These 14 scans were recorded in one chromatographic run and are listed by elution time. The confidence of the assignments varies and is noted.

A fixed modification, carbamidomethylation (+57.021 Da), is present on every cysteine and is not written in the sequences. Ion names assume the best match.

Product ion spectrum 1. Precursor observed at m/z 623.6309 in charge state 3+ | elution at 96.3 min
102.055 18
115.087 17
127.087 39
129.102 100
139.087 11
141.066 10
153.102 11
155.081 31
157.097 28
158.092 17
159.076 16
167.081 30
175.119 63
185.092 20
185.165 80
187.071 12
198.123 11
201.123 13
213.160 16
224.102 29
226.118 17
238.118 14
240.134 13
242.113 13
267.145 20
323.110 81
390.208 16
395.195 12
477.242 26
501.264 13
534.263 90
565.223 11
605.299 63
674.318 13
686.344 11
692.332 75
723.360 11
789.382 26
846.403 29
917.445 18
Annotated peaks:
| m/z | ion |
|---|---|
| 175.119 | y1 |
| 390.208 | y4 |
| 477.242 | y5 |
| 534.263 | y6 |
| 605.299 | y7 |
| 692.332 | y8 |
| 789.382 | y9 |
| 395.195 | y9^2 |
| 846.403 | y10 |
| 917.445 | y11 |
| 213.160 | b2 |
| 158.092 | y1-NH3 |
| 674.318 | y8-H2O |
| 185.165 | a2 |
| 127.087 | internal GP-CO |
| 141.066 | internal SA-H2O |
| 155.081 | internal GP |
| 157.097 | internal PS-CO |
| 159.076 | internal SA |
| 167.081 | internal PS-H2O |
| 185.092 | internal PS |
| 224.102 | internal GPS-H2O |
| 226.118 | internal AGP |
| 242.113 | internal GPS |
| 102.055 | imm E |
Peptide call: LVS(ph)SKEDLAGPSAGSGSAR (low) / LVSS(ph)KEDLAGPSAGSGSAR (low)
Positional isomers that this scan does not fully resolve.
Protein match: Ras-specific guanine nucleotide-releasing factor RalGPS1 (RALGPS1, Q5JS13)

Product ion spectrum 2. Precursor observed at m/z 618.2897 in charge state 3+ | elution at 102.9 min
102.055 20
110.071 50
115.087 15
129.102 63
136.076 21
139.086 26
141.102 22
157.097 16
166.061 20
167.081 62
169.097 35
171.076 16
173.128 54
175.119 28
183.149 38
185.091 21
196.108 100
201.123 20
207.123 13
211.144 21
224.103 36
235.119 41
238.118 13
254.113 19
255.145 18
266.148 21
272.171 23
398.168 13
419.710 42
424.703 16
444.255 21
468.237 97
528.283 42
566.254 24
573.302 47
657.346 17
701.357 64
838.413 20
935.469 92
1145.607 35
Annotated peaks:
| m/z | ion |
|---|---|
| 175.119 | y1 |
| 272.171 | y2 |
| 444.255 | y4 |
| 573.302 | y5 |
| 701.357 | y6 |
| 838.413 | y7 |
| 419.710 | y7^2 |
| 935.469 | y8 |
| 468.237 | y8^2 |
| 1145.607 | y10 |
| 657.346 | y12^2 |
| 255.145 | y2-NH3 |
| 171.076 | b2-H3PO4 |
| 141.102 | internal PA-CO |
| 157.097 | internal PS-CO |
| 167.081 | internal PS-H2O |
| 169.097 | internal PA |
| 183.149 | internal PL-CO |
| 185.091 | internal PS |
| 207.123 | internal PH-CO |
| 211.144 | internal PL |
| 235.119 | internal PH |
| 266.148 | internal PAP |
| 102.055 | imm E |
| 110.071 | imm H |
Peptide call: TS(ph)PSSPAPLPHQEATPR (medium) / TSPSS(ph)PAPLPHQEATPR (very low)
Positional isomers that this scan does not fully resolve.
Protein match: Anion exchange protein 2 (SLC4A2, P04920)

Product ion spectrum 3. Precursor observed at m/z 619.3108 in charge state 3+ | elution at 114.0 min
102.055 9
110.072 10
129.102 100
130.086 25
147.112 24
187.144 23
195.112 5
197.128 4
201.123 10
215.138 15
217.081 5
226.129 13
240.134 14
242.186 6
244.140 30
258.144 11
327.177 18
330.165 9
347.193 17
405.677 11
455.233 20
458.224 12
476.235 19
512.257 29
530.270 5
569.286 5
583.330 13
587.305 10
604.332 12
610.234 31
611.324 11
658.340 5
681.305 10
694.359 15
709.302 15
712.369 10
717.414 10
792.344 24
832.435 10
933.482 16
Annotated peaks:
| m/z | ion |
|---|---|
| 147.112 | y1 |
| 347.193 | y3 |
| 476.235 | y4 |
| 604.332 | y5 |
| 717.414 | y6 |
| 832.435 | y7 |
| 933.482 | y8 |
| 610.234 | b5 |
| 709.302 | b6 |
| 405.677 | b7^2 |
| 129.102 | y1-H2O |
| 130.086 | y1-NH3 |
| 258.144 | y2-H2O |
| 330.165 | y3-NH3 |
| 458.224 | y4-H2O |
| 587.305 | y5-NH3 |
| 226.129 | b2-H3PO4 |
| 327.177 | b3-H3PO4 |
| 455.233 | b4-H3PO4 |
| 512.257 | b5-H3PO4 |
| 611.324 | b6-H3PO4 |
| 712.369 | b7-H3PO4 |
| 792.344 | b7-H2O |
| 681.305 | a6 |
| 187.144 | internal TL-CO |
| 197.128 | internal TL-H2O |
| 201.123 | internal VT |
| 215.138 | internal TL |
| 217.081 | internal TD |
| 242.186 | internal LK |
| 102.055 | imm E |
Peptide call: RS(ph)TQGVTLTDLKEAEK (low) / RST(ph)QGVTLTDLKEAEK (low)
Positional isomers that this scan does not fully resolve.
Protein match: Protein phosphatase 1 regulatory subunit 12C (PPP1R12C, Q9BZL4)

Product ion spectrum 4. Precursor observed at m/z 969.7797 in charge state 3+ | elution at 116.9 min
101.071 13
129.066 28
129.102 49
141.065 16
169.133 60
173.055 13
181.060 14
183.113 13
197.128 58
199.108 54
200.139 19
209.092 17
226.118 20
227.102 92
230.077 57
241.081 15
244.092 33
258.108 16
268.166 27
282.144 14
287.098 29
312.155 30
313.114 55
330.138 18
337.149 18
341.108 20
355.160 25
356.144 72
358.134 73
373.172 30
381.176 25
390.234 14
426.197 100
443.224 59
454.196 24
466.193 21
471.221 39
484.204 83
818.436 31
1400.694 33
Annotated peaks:
| m/z | ion |
|---|---|
| 390.234 | y3 |
| 818.436 | y7 |
| 129.066 | b2 |
| 244.092 | b3 |
| 358.134 | b4 |
| 471.221 | b5 |
| 129.102 | y1-H2O |
| 1400.694 | y13-H3PO4 |
| 341.108 | b4-NH3 |
| 454.196 | b5-NH3 |
| 101.071 | a2 |
| 330.138 | a4 |
| 443.224 | a5 |
| 268.166 | internal PVA |
| 287.098 | internal GDN |
| 337.149 | internal EQP-H2O |
| 355.160 | internal EQP |
| 356.144 | internal PEE |
| 484.204 | internal PEEQ |
Peptide call: AGDNIPEEQPVASTPTTVS(ph)DGENKKDK (low) / AGDNIPEEQPVASTPTT(ph)VSDGENKKDK (very low) / AGDNIPEEQPVAST(ph)PTTVSDGENKKDK (very low) / AGDNIPEEQPVASTPT(ph)TVSDGENKKDK (very low)
Positional isomers that this scan does not fully resolve.
Protein match: Thioredoxin-related transmembrane protein 2 (TMX2, Q9Y320)

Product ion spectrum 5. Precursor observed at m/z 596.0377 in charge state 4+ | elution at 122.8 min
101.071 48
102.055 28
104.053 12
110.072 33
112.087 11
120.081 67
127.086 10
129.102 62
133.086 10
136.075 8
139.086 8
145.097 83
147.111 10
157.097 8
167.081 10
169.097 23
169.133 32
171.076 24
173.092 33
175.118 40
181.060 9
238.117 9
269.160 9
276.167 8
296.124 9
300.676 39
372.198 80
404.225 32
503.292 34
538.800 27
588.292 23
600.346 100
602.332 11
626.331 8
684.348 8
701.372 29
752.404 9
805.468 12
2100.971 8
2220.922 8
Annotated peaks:
| m/z | ion |
|---|---|
| 175.118 | y1 |
| 276.167 | y2 |
| 404.225 | y3 |
| 503.292 | y4 |
| 600.346 | y5 |
| 300.676 | y5^2 |
| 372.198 | b3 |
| 626.331 | b13-H3PO4^2 |
| 101.071 | imm Q |
| 102.055 | imm E |
| 112.087 | imm R-NH3 |
| 120.081 | imm F |
Peptide call: RTNPPGGKGS(ph)GIFDESTPVQTR (medium) / RTNPPGGKGSGIFDEST(ph)PVQTR (very low) / RTNPPGGKGSGIFDES(ph)TPVQTR (very low)
Positional isomers that this scan does not fully resolve.
Protein match: Jupiter microtubule associated homolog 2 (JPT2, Q9H910)

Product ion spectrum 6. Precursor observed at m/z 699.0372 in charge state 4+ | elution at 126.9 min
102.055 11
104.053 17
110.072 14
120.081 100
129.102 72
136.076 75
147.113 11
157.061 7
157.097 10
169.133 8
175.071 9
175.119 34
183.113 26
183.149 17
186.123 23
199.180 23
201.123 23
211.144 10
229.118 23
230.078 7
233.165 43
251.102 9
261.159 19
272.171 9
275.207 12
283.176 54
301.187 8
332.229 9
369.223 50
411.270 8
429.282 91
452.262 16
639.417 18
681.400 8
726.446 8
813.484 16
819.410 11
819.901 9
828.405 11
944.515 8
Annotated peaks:
| m/z | ion |
|---|---|
| 147.113 | y1 |
| 275.207 | y2 |
| 332.229 | y3 |
| 429.282 | y4 |
| 639.417 | y6 |
| 726.446 | y7 |
| 813.484 | y8 |
| 944.515 | y9 |
| 229.118 | b2 |
| 129.102 | y1-H2O |
| 411.270 | y4-H2O |
| 201.123 | a2 |
| 283.176 | internal PGK |
| 102.055 | imm E |
| 104.053 | imm M |
| 110.072 | imm H |
| 136.076 | imm Y |
Peptide call: LDSSEM(ox)DHS(ph)ENEDYTMSSPLPGKK (very low) / LDSS(ph)EM(ox)DHSENEDYTMSSPLPGKK (very low) / LDS(ph)SEM(ox)DHSENEDYTMSSPLPGKK (very low) / LDSSEM(ox)DHSENEDYT(ph)MSSPLPGKK (very low)
Positional isomers that this scan does not fully resolve.

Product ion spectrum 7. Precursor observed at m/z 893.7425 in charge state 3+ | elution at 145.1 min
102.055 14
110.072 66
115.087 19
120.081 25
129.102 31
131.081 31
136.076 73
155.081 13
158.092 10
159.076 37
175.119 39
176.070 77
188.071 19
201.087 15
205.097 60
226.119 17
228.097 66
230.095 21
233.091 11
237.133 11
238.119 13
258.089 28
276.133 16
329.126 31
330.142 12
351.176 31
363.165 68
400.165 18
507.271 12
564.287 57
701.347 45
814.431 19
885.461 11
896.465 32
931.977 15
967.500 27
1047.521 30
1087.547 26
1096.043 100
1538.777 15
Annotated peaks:
| m/z | ion |
|---|---|
| 175.119 | y1 |
| 507.271 | y4 |
| 564.287 | y5 |
| 701.347 | y6 |
| 351.176 | y6^2 |
| 814.431 | y7 |
| 885.461 | y8 |
| 1538.777 | y15 |
| 896.465 | y17^2 |
| 931.977 | y18^2 |
| 967.500 | y19^2 |
| 1047.521 | y20^2 |
| 1096.043 | y21^2 |
| 159.076 | b2 |
| 158.092 | y1-NH3 |
| 228.097 | b3-H3PO4 |
| 131.081 | a2 |
| 155.081 | internal PG |
| 205.097 | internal GF |
| 226.119 | internal PGA |
| 230.095 | internal PC-CO |
| 258.089 | internal PC |
| 276.133 | internal FQ |
| 329.126 | internal PCA |
| 400.165 | internal PCAA |
| 102.055 | imm E |
| 110.072 | imm H |
| 120.081 | imm F |
| 136.076 | imm Y |
Peptide call: SAS(ph)YPCAAPRPGAPETTALHGGFQR (fairly high)
PTMs: phosphorylation on S3 | Monoisotopic mass: 2678.2061 Da | Error: -0.2 ppm | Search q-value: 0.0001 | Protein match: Autophagy-related protein 9A (ATG9A, Q7Z3C6) | Residues whose order the peaks leave open: S1-A2, S3-Y4, P9-R10, P11-T17, G22-Q24

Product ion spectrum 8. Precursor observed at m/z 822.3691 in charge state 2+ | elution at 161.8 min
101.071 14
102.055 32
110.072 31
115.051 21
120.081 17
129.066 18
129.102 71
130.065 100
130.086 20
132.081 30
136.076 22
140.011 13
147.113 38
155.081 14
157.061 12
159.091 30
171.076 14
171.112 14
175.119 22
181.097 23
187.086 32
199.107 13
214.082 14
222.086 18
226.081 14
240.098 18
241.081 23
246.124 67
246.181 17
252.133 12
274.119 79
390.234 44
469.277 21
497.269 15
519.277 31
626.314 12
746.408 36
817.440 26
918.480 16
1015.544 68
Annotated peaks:
| m/z | ion |
|---|---|
| 147.113 | y1 |
| 246.181 | y2 |
| 390.234 | y4 |
| 519.277 | y5 |
| 746.408 | y8 |
| 817.440 | y9 |
| 918.480 | y10 |
| 1015.544 | y11 |
| 274.119 | b2 |
| 129.102 | y1-H2O |
| 130.086 | y1-NH3 |
| 246.124 | a2 |
| 101.071 | internal AG-CO |
| 115.051 | internal GG |
| 129.066 | internal AG |
| 171.112 | internal GI |
| 181.097 | internal TP-H2O |
| 199.107 | internal TP |
| 497.269 | internal PTAGGI |
| 102.055 | imm E |
| 159.091 | imm W |
Peptide call: SWS(ph)STPTAGGIEGSVK (low) / SWSS(ph)TPTAGGIEGSVK (very low) / SWSST(ph)PTAGGIEGSVK (very low)
Positional isomers that this scan does not fully resolve.
Protein match: CAP-Gly domain-containing linker protein 4 (CLIP4, Q8N3C7)

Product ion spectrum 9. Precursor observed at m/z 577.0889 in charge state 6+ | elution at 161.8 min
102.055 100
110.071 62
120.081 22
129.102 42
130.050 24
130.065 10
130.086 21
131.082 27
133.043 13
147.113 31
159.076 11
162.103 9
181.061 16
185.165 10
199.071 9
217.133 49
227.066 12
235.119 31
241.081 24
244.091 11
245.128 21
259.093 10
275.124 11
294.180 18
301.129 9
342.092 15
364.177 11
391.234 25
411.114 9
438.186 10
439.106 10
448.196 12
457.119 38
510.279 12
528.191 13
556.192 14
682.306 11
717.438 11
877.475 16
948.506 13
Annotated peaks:
| m/z | ion |
|---|---|
| 147.113 | y1 |
| 294.180 | y2 |
| 391.234 | y3 |
| 129.102 | y1-H2O |
| 130.086 | y1-NH3 |
| 510.279 | y4-H2O |
| 227.066 | b2-H2O |
| 342.092 | b3-H2O |
| 457.119 | b4-H2O |
| 556.192 | b5-H2O |
| 102.055 | a1 |
| 217.133 | internal PF-CO |
| 235.119 | internal PH |
| 241.081 | internal EE-H2O |
| 245.128 | internal PF |
| 259.093 | internal EE |
| 275.124 | internal HH |
| 110.071 | imm H |
| 120.081 | imm F |
Peptide call: EDDDVIVNKPHVSDEEEEEPPFY(ph)HHPFK (very low) / EDDDVIVNKPHVS(ph)DEEEEEPPFYHHPFK (very low)
Positional isomers that this scan does not fully resolve.

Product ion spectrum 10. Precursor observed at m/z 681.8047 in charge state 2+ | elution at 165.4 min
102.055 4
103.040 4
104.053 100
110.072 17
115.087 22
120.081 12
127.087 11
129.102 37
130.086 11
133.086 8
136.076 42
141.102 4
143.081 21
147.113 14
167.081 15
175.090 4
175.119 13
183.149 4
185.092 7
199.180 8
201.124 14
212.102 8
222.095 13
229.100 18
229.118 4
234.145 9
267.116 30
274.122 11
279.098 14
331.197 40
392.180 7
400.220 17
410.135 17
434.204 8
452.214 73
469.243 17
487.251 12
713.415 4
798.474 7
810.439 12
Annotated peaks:
| m/z | ion |
|---|---|
| 147.113 | y1 |
| 234.145 | y2 |
| 331.197 | y3 |
| 143.081 | b2 |
| 274.122 | b3 |
| 129.102 | y1-H2O |
| 130.086 | y1-NH3 |
| 400.220 | y4-H3PO4 |
| 487.251 | y5-H3PO4 |
| 713.415 | y7-H3PO4 |
| 115.087 | a2 |
| 167.081 | internal PS-H2O |
| 185.092 | internal PS |
| 201.124 | internal IS |
| 229.118 | internal DI |
| 279.098 | internal YD |
| 392.180 | internal YDI |
| 410.135 | internal MYD |
| 104.053 | imm M |
| 136.076 | imm Y |
Peptide call: AAMYDIISS(ph)PSK (fairly high) / AAMYDIIS(ph)SPSK (very low)
Positional isomers that this scan does not fully resolve.
PTMs: phosphorylation on S9 | Monoisotopic mass: 1361.5938 Da | Error: +0.8 ppm | Protein match: Nipped-B-like protein (NIPBL, Q6KC79) | Residues whose order the peaks leave open: Y4-S9

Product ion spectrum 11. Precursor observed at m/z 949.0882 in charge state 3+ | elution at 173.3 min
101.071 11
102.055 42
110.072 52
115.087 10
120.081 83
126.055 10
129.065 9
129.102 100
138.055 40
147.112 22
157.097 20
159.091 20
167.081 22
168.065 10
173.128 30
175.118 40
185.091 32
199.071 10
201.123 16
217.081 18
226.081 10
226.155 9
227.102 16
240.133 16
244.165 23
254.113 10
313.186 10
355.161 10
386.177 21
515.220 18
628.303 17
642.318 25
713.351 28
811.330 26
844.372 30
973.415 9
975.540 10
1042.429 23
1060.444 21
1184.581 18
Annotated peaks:
| m/z | ion |
|---|---|
| 147.112 | y1 |
| 244.165 | y2 |
| 811.330 | y8 |
| 386.177 | b3 |
| 515.220 | b4 |
| 628.303 | b5 |
| 844.372 | b7 |
| 973.415 | b8 |
| 1060.444 | b9 |
| 129.102 | y1-H2O |
| 226.155 | y2-H2O |
| 313.186 | y3-H3PO4 |
| 157.097 | y3-H3PO4^2 |
| 642.318 | y7-H3PO4 |
| 713.351 | y8-H3PO4 |
| 1184.581 | y13-H3PO4 |
| 1042.429 | b9-H2O |
| 129.065 | internal AG |
| 167.081 | internal PS-H2O |
| 173.128 | internal SL-CO |
| 185.091 | internal PS |
| 199.071 | internal TD-H2O |
| 201.123 | internal SL |
| 217.081 | internal TD |
| 101.071 | imm Q |
| 102.055 | imm E |
| 120.081 | imm F |
Peptide call: RNDEITDESLENFPSSTVAGGSQS(ph)PK (fairly high)
PTMs: phosphorylation on S24 | Monoisotopic mass: 2844.2451 Da | Error: -0.8 ppm | Protein match: Protein artemis (DCLRE1C, Q96SD1) | Residues whose order the peaks leave open: R1-D3, T6-D7, L10-V18, A19-S24

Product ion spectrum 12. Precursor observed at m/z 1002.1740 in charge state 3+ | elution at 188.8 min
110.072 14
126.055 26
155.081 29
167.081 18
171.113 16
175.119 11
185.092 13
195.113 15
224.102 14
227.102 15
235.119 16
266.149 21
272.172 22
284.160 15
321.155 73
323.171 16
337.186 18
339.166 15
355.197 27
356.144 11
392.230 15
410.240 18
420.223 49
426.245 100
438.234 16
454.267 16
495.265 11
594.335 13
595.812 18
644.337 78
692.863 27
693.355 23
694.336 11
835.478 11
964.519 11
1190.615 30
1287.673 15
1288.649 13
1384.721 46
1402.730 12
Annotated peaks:
| m/z | ion |
|---|---|
| 175.119 | y1 |
| 272.172 | y2 |
| 426.245 | y4 |
| 171.113 | b2 |
| 495.265 | y5-H3PO4 |
| 594.335 | y6-H3PO4 |
| 835.478 | y8-H3PO4 |
| 964.519 | y9-H3PO4 |
| 1190.615 | y11-H3PO4 |
| 595.812 | y11-H3PO4^2 |
| 1287.673 | y12-H3PO4 |
| 644.337 | y12-H3PO4^2 |
| 1384.721 | y13-H3PO4 |
| 692.863 | y13-H3PO4^2 |
| 355.197 | b4-H2O |
| 454.267 | b5-H2O |
| 155.081 | internal PG |
| 167.081 | internal PS-H2O |
| 185.092 | internal PS |
| 195.113 | internal PP |
| 227.102 | internal PE |
| 266.149 | internal PSV-H2O |
| 284.160 | internal PSV |
| 339.166 | internal PGPS |
| 356.144 | internal PEE |
| 438.234 | internal PGPSV |
| 694.336 | internal PPEELQ |
Peptide call: AVTTVTQSTPVPGPSVPPPEELQVS(ph)PGPR (fairly high)
PTMs: phosphorylation on S25 | Monoisotopic mass: 3003.4954 Da | Error: +1.6 ppm | Protein match: Host cell factor 1 (HCFC1, P51610) | Residues whose order the peaks leave open: A1-V2, T3-S25, P26-G27

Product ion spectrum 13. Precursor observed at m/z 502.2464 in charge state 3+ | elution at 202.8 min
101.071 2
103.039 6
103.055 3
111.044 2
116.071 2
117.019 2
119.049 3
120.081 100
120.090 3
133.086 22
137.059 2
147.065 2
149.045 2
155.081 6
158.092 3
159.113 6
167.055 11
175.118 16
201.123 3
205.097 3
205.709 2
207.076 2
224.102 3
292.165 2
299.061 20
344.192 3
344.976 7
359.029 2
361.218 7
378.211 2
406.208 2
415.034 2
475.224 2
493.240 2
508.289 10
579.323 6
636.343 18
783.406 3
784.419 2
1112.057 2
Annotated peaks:
| m/z | ion |
|---|---|
| 175.118 | y1 |
| 361.218 | y3 |
| 508.289 | y4 |
| 579.323 | y5 |
| 636.343 | y6 |
| 783.406 | y7 |
| 201.123 | b2 |
| 158.092 | y1-NH3 |
| 344.192 | y3-NH3 |
| 155.081 | internal PG |
| 205.097 | internal FG |
| 120.081 | imm F |
Peptide call: LSSS(ph)PGLFGAFSVR (medium) / LSS(ph)SPGLFGAFSVR (very low)
Positional isomers that this scan does not fully resolve.
Protein match: Regulation of nuclear pre-mRNA domain-containing protein 2 (RPRD2, Q5VT52)

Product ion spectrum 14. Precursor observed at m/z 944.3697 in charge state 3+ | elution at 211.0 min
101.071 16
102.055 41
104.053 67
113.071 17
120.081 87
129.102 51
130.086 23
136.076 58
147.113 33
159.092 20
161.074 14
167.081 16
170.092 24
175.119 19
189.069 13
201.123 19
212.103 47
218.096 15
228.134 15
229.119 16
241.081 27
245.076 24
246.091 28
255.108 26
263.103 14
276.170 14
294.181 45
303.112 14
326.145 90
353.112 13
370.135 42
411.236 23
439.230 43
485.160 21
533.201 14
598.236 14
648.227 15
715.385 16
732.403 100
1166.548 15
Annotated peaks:
| m/z | ion |
|---|---|
| 147.113 | y1 |
| 294.181 | y2 |
| 732.403 | y6 |
| 1166.548 | y10 |
| 129.102 | y1-H2O |
| 130.086 | y1-NH3 |
| 276.170 | y2-H2O |
| 715.385 | y6-NH3 |
| 533.201 | b5-H3PO4 |
| 648.227 | b6-H3PO4 |
| 303.112 | internal GMN |
| 326.145 | internal PNN |
| 439.230 | internal PNNI |
| 101.071 | imm Q |
| 102.055 | imm E |
| 104.053 | imm M |
| 120.081 | imm F |
| 136.076 | imm Y |
Peptide call: YDS(ph)GQDLDEEGMNMGDFDPNNIFK (fairly high)
PTMs: phosphorylation on S3 | Monoisotopic mass: 2830.0776 Da | Error: +3.4 ppm | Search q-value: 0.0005 | Protein match: DnaJ homolog subfamily C member 7 (DNAJC7, Q99615) | Residues whose order the peaks leave open: Y1-M14, G15-D18, P19-I22

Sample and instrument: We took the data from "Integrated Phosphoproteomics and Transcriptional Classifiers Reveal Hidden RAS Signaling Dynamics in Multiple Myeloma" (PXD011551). The biological source of the sample is Homo sapiens. Conditions of this sample: health: multiple myeloma; strain: MM.1S; extract: phosphopeptide enrichment (Fe3+-IMAC). The protease here was trypsin. The mass spectrometer used was Q Exactive Plus, with HCD as the fragmentation method.